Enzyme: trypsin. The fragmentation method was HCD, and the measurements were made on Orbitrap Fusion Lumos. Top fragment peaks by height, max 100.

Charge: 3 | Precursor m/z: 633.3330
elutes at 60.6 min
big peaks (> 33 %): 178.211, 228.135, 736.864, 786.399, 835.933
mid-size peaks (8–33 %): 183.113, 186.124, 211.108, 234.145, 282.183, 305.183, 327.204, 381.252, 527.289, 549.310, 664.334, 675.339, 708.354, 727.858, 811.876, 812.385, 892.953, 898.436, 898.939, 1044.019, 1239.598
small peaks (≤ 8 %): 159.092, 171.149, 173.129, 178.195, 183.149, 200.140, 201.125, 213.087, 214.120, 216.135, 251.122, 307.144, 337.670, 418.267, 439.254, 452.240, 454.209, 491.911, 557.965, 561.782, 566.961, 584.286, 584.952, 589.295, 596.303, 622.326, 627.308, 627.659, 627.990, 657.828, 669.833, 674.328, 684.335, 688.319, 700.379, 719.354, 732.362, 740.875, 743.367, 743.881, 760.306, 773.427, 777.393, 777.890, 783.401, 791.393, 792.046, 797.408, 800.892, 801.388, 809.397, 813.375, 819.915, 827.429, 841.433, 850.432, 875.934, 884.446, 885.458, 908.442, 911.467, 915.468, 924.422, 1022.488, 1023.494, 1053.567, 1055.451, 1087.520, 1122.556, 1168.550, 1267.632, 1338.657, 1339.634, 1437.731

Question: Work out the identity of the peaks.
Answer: 234.15: y(2), 305.18: y(3), 418.27: y(4), 549.31: y(5), 664.33: y(6), 589.30: y(10)(2+), 657.83: y(11)(2+), 708.35: y(12)(2+), 736.86: y(13)(2+), 786.40: y(14)(2+), 835.93: y(15)(2+), 892.95: y(16)(2+), 228.14: b(2), 327.20: b(3), 439.25: b(8)(2+), 675.34: b(12)(2+), 797.41: b(14)(2+), 216.14: y(2)-H2O, 201.13: y(4)-NH3(2+), 727.86: y(13)-H2O(2+), 777.39: y(14)-H2O(2+), 777.89: y(14)-NH3(2+), 884.45: y(16)-NH3(2+), 211.11: b(2)-NH3, 200.14: a(2), 627.66: p-NH3(3+), 186.12: internal NV-CO, 214.12: internal NV, 452.24: internal GTHR, 627.99: p-NH3(3+) M+1

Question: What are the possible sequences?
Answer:
- LNVVGTHRIEDDMLASK, near certain

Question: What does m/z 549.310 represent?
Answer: mz=549.310; ion=y(5); description=the last 5 residues (MLASK), charge 1+

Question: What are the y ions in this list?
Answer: y2, y3, y4, y5, y6, y10, y11, y12, y13, y14, y15 and y16.